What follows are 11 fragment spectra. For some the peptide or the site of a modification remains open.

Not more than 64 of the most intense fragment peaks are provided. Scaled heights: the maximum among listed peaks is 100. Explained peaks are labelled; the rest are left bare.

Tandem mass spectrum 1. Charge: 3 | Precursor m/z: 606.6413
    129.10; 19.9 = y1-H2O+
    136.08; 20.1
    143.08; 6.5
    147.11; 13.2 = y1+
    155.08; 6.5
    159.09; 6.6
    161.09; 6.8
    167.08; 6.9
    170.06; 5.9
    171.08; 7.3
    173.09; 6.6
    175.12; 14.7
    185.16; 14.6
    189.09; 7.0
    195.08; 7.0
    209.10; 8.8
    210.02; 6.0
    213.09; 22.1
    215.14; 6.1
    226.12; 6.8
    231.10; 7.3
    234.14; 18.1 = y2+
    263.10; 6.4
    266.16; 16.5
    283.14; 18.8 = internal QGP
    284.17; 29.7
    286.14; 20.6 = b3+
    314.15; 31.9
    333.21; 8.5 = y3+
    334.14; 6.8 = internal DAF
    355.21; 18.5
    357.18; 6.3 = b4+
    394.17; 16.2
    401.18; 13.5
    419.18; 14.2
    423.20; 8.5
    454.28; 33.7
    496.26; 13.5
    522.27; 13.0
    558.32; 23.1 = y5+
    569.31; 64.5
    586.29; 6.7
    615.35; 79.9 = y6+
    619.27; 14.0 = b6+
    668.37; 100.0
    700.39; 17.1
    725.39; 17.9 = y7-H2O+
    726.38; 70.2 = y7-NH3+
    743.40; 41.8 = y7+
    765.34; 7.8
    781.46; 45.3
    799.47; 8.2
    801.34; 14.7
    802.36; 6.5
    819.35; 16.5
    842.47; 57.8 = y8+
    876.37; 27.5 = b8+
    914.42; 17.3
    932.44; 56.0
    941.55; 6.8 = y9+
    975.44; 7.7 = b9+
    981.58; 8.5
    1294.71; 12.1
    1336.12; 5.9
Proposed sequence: LGDAFDEQVVQGPQVSK picked at isotope +1 (confidence 99%)
Elemental formula: C79H125N21O28; Calculated monoisotopic mass: 1815.9003 Da; Backbone bonds with an ion: 11 of 16; Order not fixed by the main ion series: L1-D3, F5-D6, E7-Q8, P13-Q14

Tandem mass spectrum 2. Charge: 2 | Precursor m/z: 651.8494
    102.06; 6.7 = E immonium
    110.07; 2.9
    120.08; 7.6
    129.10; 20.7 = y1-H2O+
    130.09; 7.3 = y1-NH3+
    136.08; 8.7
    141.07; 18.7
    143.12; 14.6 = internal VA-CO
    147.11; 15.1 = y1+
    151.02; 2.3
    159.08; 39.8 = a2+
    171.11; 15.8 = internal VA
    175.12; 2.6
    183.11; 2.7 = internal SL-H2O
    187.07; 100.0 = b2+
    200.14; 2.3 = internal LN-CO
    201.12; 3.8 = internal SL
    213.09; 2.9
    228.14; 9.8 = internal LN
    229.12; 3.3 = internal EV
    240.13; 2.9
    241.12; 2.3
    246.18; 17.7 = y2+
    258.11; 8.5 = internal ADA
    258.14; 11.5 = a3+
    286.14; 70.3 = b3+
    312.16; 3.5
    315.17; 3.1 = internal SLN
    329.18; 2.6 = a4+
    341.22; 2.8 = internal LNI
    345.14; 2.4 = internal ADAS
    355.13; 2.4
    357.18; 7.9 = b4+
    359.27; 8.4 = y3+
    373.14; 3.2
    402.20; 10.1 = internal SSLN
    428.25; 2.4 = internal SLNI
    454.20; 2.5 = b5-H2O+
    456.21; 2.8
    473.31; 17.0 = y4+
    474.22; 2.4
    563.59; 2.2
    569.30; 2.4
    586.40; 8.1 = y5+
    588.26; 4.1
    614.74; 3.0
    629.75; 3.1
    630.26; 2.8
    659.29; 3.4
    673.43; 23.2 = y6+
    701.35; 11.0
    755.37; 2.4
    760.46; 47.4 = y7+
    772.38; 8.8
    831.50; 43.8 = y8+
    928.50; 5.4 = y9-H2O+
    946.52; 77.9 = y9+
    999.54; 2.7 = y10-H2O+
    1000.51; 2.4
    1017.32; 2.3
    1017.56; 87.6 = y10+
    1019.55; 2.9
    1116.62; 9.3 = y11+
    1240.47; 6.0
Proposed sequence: GEVADASSLNIVK (confidence 99%)
Elemental formula: C55H95N15O21; Calculated monoisotopic mass: 1301.6827 Da; Error: +1.2 ppm; Backbone bonds with an ion: 11 of 12; Order not fixed by the main ion series: G1-E2

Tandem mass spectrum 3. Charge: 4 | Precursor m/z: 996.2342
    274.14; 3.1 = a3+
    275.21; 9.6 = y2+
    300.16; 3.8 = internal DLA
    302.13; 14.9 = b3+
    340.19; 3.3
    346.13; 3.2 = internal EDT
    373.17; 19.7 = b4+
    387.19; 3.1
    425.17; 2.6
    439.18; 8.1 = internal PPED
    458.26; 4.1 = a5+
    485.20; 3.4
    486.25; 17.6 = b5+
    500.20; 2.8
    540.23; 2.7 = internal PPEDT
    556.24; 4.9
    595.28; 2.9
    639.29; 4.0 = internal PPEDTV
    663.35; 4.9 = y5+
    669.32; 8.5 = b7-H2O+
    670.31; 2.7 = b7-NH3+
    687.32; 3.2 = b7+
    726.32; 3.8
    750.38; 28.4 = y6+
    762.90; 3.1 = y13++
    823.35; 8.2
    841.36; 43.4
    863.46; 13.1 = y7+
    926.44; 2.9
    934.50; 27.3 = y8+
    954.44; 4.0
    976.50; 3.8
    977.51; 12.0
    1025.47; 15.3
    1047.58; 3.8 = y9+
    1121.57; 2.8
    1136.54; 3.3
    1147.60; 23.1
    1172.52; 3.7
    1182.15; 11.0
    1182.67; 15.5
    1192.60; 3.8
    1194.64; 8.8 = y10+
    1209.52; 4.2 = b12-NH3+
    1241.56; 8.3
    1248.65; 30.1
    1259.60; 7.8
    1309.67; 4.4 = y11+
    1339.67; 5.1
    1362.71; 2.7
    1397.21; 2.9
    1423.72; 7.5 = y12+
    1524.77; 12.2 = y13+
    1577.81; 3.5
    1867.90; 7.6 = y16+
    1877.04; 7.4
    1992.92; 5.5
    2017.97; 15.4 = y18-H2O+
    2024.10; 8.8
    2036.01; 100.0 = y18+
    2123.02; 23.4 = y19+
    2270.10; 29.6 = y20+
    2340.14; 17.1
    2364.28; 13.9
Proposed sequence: SDVALSNPPEDTVSDLAFSPATNQTNDFLAISSWDKK picked at isotope +1 (confidence 99%)
Elemental formula: C174H266N44O63; Calculated monoisotopic mass: 3979.8963 Da; Backbone bonds with an ion: 18 of 36; Order not fixed by the main ion series: S1-V3, S6-N7, P8-A17, P20-A21, T22-Q24, S33-D35

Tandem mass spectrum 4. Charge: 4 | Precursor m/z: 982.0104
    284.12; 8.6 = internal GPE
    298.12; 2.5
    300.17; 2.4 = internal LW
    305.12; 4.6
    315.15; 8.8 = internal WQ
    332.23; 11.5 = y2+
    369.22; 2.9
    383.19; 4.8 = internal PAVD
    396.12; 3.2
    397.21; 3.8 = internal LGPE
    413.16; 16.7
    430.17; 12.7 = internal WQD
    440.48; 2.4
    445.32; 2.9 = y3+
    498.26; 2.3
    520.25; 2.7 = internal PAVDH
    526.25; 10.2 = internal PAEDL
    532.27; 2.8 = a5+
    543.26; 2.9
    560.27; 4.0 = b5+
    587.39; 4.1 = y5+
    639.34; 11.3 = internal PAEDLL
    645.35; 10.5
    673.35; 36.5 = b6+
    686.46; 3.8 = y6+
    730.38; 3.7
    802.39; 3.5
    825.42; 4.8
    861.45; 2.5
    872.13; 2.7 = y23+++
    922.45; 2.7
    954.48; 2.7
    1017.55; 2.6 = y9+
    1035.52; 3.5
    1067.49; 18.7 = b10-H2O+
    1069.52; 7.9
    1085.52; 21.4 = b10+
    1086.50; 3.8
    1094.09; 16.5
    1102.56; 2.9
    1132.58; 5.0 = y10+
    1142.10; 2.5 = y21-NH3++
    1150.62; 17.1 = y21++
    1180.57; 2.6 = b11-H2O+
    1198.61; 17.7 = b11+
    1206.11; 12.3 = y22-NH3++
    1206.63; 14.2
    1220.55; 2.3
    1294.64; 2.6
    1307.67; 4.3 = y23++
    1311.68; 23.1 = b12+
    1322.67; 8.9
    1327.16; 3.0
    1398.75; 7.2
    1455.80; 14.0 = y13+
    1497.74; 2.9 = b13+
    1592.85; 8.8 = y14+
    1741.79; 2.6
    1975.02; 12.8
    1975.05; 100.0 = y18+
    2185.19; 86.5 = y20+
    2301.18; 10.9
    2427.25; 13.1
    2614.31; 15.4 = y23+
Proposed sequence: YLGPEIPAEDLLWQDPIPAVDHPLIDESDVAALK[+57.0215]K (confidence 70%); else YLGPEIPAEDLLWQDPIPAVDHPLIDESDVAALKK[+57.0215] (confidence 5%)

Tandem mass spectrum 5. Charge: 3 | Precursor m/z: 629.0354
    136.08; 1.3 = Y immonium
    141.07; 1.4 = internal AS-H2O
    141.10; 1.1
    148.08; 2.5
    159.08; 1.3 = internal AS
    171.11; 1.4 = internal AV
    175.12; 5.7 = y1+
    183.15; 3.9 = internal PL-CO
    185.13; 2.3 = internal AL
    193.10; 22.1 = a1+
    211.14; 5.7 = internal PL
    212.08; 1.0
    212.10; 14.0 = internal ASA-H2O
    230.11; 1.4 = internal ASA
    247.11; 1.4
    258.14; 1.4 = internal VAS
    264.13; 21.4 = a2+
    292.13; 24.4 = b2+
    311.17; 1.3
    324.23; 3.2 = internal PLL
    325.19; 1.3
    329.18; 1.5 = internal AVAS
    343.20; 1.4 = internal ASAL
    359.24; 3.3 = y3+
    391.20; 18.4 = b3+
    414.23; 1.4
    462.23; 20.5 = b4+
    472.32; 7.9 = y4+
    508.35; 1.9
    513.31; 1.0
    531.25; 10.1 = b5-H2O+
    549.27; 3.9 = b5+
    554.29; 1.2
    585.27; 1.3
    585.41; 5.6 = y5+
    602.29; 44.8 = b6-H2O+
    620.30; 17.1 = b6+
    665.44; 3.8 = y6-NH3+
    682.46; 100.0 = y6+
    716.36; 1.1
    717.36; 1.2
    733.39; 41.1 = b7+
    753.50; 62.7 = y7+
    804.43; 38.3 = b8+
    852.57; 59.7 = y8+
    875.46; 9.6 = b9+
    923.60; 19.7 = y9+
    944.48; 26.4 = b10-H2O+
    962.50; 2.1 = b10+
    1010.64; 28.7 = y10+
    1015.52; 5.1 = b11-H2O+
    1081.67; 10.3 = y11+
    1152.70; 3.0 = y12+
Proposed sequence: [+57.0215]-YAVASALAASAVAPLLLAR (confidence 75%)

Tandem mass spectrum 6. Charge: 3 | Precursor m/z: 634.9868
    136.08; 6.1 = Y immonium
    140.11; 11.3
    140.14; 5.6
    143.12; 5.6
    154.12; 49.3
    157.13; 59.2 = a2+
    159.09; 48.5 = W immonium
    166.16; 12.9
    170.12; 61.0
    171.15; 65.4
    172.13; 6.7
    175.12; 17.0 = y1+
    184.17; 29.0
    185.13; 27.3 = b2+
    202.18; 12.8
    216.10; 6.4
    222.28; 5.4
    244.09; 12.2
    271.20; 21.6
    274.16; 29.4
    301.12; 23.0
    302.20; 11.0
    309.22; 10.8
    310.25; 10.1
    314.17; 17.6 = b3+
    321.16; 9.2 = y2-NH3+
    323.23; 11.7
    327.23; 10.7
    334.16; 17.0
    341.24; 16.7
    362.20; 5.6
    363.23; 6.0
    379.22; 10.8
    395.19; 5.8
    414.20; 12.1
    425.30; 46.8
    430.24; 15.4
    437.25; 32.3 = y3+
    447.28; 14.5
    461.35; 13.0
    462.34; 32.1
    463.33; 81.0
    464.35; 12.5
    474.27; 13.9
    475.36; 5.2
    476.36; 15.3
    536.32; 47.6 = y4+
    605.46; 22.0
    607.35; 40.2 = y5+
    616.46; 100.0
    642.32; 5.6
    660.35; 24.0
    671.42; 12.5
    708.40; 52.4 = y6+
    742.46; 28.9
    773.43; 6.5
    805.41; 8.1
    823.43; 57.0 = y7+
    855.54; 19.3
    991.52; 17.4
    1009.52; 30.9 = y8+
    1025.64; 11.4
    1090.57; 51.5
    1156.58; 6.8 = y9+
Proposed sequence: AIELGC[+57.0215]TFWDTAVVYR picked at isotope +2 (confidence 90%)
Elemental formula: C87H129N21O25S; Calculated monoisotopic mass: 1899.9189 Da; Backbone bonds with an ion: 10 of 15; Order not fixed by the main ion series: A1-I2, L4-T7, V14-Y15

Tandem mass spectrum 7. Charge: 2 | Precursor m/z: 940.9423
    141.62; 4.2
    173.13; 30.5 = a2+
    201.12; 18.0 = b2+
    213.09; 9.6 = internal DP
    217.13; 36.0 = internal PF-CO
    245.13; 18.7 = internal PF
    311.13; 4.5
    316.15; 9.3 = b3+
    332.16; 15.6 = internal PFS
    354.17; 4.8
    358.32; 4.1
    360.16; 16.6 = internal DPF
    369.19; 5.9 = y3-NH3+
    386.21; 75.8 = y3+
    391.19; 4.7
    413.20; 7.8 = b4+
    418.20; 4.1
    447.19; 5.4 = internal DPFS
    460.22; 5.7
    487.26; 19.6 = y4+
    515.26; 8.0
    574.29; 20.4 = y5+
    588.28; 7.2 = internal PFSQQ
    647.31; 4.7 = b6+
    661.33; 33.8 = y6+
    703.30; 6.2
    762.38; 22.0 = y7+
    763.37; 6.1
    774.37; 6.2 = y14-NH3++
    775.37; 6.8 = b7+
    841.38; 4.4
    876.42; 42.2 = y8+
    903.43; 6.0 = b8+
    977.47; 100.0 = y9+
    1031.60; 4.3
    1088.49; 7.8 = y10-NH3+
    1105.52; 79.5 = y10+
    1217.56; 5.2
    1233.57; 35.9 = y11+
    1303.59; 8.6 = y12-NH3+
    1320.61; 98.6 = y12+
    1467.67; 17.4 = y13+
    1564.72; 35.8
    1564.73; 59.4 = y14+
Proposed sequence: SIDPFSQQTNTSSTPNR picked at isotope +1 (confidence 99%)
Elemental formula: C77H122N24O31; Calculated monoisotopic mass: 1878.8708 Da; Backbone bonds with an ion: 13 of 16; Order not fixed by the main ion series: S1-I2, P15-R17

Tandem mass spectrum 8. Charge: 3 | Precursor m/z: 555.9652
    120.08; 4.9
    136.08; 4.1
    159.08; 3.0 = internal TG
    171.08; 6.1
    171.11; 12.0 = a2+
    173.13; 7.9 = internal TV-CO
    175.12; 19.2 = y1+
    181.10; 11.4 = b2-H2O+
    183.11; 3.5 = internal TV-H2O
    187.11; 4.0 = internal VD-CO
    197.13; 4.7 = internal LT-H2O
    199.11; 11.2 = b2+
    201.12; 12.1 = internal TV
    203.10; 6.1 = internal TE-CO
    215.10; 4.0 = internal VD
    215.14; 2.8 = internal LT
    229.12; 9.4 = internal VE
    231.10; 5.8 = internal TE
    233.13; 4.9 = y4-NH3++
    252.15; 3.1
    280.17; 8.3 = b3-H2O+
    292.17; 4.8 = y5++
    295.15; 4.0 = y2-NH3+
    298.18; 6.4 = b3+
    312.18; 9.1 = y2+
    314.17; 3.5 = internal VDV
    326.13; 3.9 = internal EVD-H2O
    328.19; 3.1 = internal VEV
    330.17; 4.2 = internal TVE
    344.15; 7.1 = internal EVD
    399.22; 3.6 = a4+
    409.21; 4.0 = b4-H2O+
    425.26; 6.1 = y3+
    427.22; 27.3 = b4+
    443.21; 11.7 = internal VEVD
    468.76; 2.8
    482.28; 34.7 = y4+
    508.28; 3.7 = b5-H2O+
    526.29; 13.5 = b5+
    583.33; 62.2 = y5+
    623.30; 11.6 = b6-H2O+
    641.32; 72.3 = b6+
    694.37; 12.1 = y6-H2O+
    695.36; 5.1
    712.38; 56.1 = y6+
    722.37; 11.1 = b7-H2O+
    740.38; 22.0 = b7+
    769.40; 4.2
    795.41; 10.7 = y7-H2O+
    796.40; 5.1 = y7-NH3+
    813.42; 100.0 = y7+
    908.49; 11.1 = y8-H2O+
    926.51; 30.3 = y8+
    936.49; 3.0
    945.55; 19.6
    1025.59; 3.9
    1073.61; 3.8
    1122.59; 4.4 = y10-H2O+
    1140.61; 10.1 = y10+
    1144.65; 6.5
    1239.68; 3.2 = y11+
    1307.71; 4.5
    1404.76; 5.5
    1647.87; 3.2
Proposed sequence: PTVEVDVLTETGLHR (confidence 99%)
Elemental formula: C72H120N20O25; Calculated monoisotopic mass: 1664.8733 Da; Error: +0.3 ppm; Backbone bonds with an ion: 13 of 14; Order not fixed by the main ion series: P1-T2

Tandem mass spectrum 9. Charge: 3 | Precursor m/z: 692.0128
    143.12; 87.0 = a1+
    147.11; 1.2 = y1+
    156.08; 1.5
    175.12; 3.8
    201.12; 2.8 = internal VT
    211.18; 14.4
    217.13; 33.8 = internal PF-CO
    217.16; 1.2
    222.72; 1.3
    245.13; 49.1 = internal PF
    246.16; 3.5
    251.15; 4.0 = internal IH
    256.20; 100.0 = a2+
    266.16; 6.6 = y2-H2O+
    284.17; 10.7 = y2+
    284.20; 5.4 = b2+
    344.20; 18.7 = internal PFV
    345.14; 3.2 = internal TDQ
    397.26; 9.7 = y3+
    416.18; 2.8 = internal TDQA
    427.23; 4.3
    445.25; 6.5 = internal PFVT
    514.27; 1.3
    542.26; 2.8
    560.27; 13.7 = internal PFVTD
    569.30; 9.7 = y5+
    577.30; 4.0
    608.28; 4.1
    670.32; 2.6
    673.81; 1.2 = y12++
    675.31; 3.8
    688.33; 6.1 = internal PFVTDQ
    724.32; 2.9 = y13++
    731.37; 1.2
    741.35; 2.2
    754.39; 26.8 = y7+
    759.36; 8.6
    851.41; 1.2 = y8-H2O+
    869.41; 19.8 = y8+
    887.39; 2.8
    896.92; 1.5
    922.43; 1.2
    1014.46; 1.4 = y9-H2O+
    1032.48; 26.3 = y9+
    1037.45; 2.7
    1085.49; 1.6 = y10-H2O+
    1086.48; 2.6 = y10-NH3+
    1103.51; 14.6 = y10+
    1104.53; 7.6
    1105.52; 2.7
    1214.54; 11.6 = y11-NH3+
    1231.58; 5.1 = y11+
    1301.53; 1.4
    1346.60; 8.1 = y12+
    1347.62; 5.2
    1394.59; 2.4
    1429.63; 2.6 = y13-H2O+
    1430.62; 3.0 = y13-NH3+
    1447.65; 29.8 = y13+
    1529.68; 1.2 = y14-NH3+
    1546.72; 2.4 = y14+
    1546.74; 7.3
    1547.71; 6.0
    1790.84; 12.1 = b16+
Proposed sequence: [+57.0215]-LIPFVTDQAYDGQGDIHK (confidence 70%)

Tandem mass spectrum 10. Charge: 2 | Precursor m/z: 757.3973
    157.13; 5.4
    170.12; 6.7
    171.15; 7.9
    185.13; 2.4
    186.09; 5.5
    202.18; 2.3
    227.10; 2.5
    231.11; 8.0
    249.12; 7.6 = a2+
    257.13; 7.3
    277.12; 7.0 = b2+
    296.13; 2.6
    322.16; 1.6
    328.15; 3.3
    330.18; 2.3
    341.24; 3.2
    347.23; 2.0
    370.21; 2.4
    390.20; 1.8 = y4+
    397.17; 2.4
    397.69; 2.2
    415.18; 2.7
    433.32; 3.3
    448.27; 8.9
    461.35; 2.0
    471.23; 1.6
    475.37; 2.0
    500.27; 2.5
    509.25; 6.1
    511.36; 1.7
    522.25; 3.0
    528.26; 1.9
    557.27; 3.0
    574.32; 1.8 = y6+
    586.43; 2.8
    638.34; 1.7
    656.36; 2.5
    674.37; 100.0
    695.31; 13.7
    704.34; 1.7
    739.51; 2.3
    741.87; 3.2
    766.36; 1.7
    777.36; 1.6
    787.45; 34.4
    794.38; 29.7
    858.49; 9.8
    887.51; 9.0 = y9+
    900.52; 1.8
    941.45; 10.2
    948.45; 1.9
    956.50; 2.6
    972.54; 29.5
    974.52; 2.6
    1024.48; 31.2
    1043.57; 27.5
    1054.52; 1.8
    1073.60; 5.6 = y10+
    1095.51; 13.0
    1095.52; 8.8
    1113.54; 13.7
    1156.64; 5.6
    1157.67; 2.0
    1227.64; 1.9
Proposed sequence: FEYWVLTALGEGK picked at isotope +1 (confidence 55%)

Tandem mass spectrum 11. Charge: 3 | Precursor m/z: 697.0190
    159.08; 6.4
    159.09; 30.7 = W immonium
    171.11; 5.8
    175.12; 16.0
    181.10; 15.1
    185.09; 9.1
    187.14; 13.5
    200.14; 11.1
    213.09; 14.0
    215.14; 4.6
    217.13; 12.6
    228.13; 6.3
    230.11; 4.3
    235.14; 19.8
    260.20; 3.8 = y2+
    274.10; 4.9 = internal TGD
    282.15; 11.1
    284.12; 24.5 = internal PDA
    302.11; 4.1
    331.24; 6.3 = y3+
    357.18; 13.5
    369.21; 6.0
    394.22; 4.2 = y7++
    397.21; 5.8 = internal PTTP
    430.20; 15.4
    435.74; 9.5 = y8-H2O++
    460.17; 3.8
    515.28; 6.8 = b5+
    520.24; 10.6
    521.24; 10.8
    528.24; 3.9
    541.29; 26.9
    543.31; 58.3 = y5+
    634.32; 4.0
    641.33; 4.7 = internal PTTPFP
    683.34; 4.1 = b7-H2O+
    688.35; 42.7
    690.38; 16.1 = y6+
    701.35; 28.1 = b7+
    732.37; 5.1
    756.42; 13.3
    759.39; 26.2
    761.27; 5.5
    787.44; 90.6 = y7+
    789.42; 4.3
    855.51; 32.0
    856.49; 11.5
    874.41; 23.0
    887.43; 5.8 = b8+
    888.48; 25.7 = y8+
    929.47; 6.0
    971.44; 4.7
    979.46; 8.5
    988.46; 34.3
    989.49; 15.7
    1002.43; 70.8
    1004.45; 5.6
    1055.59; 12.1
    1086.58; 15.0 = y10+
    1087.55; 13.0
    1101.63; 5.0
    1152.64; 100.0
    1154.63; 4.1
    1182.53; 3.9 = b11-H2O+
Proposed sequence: KLTGDADWDPTTPFPDAIK picked at isotope +1 (confidence 99%)
Elemental formula: C95H142N22O31; Calculated monoisotopic mass: 2087.0211 Da; Backbone bonds with an ion: 10 of 18; Order not fixed by the main ion series: K1-D5, A6-D7, P10-T11, P15-D16, I18-K19

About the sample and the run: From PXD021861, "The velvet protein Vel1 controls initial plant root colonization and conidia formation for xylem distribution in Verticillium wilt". Species: Verticillium dahliae JR2. Digestion: trypsin. The spectra were recorded on Q Exactive HF. These are deconvoluted peaks, so an ion of higher charge, the precursor included, can appear at its 1+ m/z.